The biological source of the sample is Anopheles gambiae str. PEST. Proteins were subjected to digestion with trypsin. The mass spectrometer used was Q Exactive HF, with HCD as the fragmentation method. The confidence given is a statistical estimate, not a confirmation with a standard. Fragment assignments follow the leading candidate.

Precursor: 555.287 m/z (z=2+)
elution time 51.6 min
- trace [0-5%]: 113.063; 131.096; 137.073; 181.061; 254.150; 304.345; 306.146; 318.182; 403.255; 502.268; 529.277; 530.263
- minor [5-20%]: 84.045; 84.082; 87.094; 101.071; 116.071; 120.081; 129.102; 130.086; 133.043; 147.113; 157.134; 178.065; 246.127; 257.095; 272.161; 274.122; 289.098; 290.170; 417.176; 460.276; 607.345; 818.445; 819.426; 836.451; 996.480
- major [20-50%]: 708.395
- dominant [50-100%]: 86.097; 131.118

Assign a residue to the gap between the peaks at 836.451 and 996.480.
With a residue mass of 160.031, cysteine (C) with carbamidomethylation matches the gap of 160.029.

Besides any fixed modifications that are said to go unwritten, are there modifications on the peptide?
Yes (carbamidomethylation on C2 and methylation on E8).

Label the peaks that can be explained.
Q-NH3 immonium 84.045; K-NH3 immonium 84.082; L/I immonium 86.097; Q immonium 101.071; F immonium 120.081; y1-H2O 129.102; y1-NH3 130.086; C(cam) immonium 133.043; y1 147.113; a2 246.127; y2-H2O 272.161; b2 274.122; int(C(+57.02)Q) 289.098; y2 290.170; int(TFG) 306.146; int(FGL) 318.182; y3 403.255; y4 460.276; y5 607.345; y6 708.395; y7-H2O 818.445; y7-NH3 819.426; y7 836.451; y8 996.480

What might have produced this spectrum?
LC(+57.02)QTFGLE(+14.02)K
ID confidence: good, 90%